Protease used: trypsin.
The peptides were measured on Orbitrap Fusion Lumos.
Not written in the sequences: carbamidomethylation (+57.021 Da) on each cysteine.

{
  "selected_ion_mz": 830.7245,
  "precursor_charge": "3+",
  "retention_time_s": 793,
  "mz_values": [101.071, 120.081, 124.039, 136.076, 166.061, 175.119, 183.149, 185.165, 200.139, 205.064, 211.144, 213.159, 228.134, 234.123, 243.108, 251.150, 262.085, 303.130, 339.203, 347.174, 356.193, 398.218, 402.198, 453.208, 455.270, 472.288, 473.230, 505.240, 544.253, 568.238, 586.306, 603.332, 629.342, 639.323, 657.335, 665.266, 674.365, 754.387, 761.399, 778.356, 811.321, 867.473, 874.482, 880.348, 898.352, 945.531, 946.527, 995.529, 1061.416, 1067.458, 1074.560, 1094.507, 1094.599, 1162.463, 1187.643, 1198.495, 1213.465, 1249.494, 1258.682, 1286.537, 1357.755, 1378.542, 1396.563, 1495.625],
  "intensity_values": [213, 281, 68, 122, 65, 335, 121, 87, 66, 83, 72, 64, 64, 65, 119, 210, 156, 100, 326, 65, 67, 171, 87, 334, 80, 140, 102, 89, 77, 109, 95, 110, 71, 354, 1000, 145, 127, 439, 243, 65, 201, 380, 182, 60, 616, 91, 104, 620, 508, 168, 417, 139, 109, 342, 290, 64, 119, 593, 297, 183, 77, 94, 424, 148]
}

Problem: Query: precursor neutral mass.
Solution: From (m/z − 1.00728) × 3 we get 2489.152 Da.

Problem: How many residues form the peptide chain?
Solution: A total of 21 residues.

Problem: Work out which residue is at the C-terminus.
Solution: R, that is, arginine.

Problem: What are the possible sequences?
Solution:
1. IHFSTAPIQVFSTYSNEDYDR (99%)

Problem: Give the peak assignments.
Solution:
175.119  y1+
453.208  y3+
568.238  y4+
811.321  y6+
898.352  y7+
1061.416  y8+
1162.463  y9+
1249.494  y10+
1396.563  y11+
1495.625  y12+
251.150  b2+
398.218  b3+
657.335  b6+
754.387  b7+
867.473  b8+
995.529  b9+
1094.599  b10+
880.348  y7-H2O+
1378.542  y11-H2O+
234.123  b4-H2O++
639.323  b6-H2O+
629.342  a6+
183.149  int. PI-CO
200.139  int. QV-CO
211.144  int. PI
228.134  int. QV
339.203  int. PIQ
101.071  immonium Q
120.081  immonium F
136.076  immonium Y